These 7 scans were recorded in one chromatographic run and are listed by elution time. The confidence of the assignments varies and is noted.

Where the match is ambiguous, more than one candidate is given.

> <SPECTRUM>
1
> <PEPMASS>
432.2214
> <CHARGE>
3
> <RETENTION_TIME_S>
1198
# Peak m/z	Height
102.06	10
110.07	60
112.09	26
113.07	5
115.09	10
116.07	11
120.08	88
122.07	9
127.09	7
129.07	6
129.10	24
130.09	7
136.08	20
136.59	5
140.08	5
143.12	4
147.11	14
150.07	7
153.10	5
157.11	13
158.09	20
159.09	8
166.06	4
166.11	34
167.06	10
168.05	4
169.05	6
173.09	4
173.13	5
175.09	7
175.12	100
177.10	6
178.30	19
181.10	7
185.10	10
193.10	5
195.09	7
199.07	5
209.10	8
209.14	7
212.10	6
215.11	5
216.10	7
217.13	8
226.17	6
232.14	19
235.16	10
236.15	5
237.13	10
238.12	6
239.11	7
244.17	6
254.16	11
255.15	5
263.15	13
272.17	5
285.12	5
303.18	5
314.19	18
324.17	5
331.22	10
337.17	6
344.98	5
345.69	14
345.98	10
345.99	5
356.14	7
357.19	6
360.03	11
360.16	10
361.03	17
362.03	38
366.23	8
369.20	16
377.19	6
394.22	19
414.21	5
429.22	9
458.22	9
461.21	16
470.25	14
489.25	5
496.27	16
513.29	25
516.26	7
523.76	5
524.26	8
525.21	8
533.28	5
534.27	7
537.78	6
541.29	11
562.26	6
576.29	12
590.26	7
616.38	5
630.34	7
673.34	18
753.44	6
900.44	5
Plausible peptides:
1. RPM[Oxidation]GFPFDRR [0.65]
2. RPMGYPFDRR [0.10]
Annotation, assuming the first:
y1: 175.12
y2: 331.22
y2++: 166.11
y5++: 345.69
b2: 254.16
b4: 458.22
y1-H2O: 157.11
y1-NH3: 158.09
y2-NH3: 314.19
y3-NH3: 429.22
y3-NH3++: 215.11
y4-NH3: 576.29
y5-NH3: 673.34
y5-NH3++: 337.17
b2-H2O: 236.15
b2-NH3: 237.13
b4-CH4SO: 394.22
b5-CH4SO: 541.29
b8-CH4SO: 900.44
a2: 226.17
PFD internal: 360.16
PFDR internal: 516.26
immonium R-NH3: 112.09
immonium F: 120.08

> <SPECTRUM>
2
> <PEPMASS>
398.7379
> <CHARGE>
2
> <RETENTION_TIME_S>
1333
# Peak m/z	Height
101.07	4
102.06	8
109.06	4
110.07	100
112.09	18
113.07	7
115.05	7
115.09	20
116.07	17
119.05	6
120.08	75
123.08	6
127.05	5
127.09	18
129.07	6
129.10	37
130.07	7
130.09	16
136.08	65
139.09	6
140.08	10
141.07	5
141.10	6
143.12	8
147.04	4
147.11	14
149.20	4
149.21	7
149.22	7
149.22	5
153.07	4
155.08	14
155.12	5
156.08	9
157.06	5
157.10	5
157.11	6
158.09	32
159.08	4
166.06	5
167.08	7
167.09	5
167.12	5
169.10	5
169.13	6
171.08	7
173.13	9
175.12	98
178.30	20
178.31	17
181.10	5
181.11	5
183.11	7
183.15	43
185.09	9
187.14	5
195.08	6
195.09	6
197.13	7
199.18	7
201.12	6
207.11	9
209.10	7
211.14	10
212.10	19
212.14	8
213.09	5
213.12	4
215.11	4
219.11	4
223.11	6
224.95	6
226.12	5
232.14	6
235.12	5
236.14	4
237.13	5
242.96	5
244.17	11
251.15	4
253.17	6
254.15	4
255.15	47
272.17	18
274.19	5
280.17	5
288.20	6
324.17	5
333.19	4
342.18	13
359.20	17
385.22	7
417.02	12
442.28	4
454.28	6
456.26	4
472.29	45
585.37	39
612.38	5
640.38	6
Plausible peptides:
1. GGPLLSPR [0.90]
Error: +1.2 ppm
Annotation:
y1: 175.12
y2: 272.17
y3: 359.20
y4: 472.29
y5: 585.37
b2: 115.05
b3: 212.10
y1-H2O: 157.11
y1-NH3: 158.09
y2-NH3: 255.15
y3-NH3: 342.18
y4-H2O: 454.28
immonium R-NH3: 112.09

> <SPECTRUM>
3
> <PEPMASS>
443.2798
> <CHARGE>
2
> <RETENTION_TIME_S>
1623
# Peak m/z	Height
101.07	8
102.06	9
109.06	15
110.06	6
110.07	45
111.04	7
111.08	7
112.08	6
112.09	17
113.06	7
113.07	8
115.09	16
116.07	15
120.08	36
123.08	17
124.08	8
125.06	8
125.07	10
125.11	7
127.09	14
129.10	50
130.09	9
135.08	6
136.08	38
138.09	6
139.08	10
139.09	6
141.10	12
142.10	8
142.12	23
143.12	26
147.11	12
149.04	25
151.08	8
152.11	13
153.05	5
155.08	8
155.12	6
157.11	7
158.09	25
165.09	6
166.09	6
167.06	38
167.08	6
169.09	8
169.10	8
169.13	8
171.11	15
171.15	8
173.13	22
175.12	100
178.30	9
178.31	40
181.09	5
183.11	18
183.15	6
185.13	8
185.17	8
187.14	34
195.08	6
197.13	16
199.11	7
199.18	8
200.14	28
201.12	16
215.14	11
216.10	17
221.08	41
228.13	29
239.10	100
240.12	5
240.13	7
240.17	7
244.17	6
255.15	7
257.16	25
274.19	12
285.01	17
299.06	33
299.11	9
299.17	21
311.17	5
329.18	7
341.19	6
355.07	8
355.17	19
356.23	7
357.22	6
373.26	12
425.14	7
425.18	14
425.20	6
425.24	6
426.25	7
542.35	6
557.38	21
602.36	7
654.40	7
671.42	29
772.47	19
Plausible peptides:
1. LTNIAVVR [0.90]
Error: +0.8 ppm; Source protein: Ribosome maturation protein SBDS (O3P69_015890, A0AAW0T8Q1)
Annotation:
y1: 175.12
y2: 274.19
y3: 373.26
y5: 557.38
y6: 671.42
y7: 772.47
b2: 215.14
b3: 329.18
y1-H2O: 157.11
y1-NH3: 158.09
y2-NH3: 257.16
y3-NH3: 356.23
y6-NH3: 654.40
b2-H2O: 197.13
b3-H2O: 311.17
b4-NH3: 425.24
a2: 187.14
NIA internal: 299.17
immonium R-NH3: 112.09

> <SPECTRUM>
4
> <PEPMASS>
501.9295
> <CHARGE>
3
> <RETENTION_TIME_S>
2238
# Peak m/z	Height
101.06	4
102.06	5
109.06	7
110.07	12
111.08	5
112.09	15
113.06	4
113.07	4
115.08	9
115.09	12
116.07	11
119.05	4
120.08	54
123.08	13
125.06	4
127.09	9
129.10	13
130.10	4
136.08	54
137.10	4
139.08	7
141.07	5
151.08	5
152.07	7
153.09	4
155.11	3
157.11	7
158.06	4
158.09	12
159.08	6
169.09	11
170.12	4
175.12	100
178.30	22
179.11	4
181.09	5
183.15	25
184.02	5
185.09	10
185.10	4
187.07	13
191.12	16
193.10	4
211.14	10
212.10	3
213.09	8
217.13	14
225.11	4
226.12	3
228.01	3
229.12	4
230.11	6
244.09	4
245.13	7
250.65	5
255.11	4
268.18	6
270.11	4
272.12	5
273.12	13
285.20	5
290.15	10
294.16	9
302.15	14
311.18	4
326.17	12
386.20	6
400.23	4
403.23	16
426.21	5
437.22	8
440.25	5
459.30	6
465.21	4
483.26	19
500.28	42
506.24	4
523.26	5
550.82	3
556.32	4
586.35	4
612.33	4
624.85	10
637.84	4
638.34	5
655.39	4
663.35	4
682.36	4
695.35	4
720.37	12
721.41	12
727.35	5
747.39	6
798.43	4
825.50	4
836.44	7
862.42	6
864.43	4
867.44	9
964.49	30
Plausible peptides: no peptide assigned

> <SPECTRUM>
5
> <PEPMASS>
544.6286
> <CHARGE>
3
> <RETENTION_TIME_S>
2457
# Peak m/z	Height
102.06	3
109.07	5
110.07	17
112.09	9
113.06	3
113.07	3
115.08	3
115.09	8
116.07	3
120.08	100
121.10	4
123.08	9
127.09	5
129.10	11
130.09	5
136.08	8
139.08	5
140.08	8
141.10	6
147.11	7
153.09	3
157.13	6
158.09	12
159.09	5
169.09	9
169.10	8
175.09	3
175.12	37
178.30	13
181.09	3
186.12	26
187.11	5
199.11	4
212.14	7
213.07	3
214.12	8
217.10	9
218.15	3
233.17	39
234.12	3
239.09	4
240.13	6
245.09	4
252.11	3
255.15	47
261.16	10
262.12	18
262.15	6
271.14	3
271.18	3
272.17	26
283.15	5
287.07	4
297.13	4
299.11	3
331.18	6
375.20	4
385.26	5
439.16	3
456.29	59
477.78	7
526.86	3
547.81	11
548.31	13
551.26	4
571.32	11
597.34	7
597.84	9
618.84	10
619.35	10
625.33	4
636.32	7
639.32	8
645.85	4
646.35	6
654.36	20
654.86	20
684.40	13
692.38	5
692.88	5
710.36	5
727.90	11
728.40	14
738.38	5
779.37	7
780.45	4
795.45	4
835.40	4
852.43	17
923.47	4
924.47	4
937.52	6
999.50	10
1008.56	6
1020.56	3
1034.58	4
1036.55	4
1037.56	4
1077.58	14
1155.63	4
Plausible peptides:
1. IFNVGM[Oxidation]NRLDALPR [0.98]
Error: +1.6 ppm; Source protein: Disease resistance R13L4/SHOC-2-like LRR domain-containing protein (O3P69_011113, A0AAW0SU11)
Annotation:
y1: 175.12
y2: 272.17
y3: 385.26
y4: 456.29
y5: 571.32
y6: 684.40
y8++: 477.78
b2: 261.16
b3: 375.20
y1-NH3: 158.09
y2-NH3: 255.15
y8-NH3: 937.52
a2: 233.17
NVG internal: 271.14
immonium R-NH3: 112.09
immonium F: 120.08

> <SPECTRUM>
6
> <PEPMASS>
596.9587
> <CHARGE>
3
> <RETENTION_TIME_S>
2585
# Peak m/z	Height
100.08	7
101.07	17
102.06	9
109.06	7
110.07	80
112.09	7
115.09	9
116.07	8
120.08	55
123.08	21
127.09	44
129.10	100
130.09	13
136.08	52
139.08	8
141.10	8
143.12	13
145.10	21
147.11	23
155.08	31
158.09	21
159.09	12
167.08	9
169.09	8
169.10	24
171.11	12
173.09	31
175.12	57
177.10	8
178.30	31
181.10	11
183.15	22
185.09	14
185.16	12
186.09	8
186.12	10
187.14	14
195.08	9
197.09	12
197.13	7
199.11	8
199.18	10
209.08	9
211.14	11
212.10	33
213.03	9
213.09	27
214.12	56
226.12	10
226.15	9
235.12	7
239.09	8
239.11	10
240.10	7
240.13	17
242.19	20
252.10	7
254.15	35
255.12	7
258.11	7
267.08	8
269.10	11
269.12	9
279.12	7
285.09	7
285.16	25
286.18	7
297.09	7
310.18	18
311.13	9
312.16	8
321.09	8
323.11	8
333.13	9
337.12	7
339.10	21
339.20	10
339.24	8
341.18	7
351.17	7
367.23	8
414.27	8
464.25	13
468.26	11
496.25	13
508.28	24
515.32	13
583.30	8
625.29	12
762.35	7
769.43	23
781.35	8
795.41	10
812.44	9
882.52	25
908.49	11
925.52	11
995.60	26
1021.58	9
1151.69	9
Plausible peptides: unidentified

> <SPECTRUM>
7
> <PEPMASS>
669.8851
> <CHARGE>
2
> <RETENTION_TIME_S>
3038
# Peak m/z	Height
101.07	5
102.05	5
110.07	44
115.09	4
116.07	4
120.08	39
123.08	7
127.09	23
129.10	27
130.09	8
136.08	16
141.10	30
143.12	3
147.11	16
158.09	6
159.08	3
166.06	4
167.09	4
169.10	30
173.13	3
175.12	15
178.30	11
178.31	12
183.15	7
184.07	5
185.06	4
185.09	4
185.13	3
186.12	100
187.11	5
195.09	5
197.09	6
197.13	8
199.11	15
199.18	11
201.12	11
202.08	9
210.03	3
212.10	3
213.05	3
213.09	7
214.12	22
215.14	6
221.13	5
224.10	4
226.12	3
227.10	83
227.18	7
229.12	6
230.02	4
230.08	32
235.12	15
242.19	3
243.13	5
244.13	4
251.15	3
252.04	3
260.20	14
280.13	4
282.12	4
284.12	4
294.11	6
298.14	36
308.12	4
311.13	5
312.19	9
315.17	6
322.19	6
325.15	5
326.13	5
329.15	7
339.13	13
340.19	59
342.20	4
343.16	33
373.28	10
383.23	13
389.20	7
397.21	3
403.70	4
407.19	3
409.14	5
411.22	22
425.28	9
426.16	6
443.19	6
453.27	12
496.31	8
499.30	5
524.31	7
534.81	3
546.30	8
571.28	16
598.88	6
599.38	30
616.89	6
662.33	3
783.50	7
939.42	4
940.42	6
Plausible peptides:
1. NVNDIIAPEIIK [0.95]
Error: +0.1 ppm; Source protein: Enolase (O3P69_015261, A0AAW0T5Y7)
Annotation:
y1: 147.11
y2: 260.20
y3: 373.28
y5: 599.38
y7: 783.50
b2: 214.12
b4: 443.19
y1-H2O: 129.10
y1-NH3: 130.09
y2-H2O: 242.19
b2-NH3: 197.09
b3-NH3: 311.13
b4-NH3: 426.16
a2: 186.12
immonium E: 102.05

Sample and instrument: Species: Scylla paramamosain. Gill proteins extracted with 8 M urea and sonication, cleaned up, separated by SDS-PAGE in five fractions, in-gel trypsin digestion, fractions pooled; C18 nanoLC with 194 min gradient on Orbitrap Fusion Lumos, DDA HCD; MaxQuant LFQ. Digestion protease: trypsin. Spectra were recorded on Orbitrap Fusion Lumos using HCD fragmentation.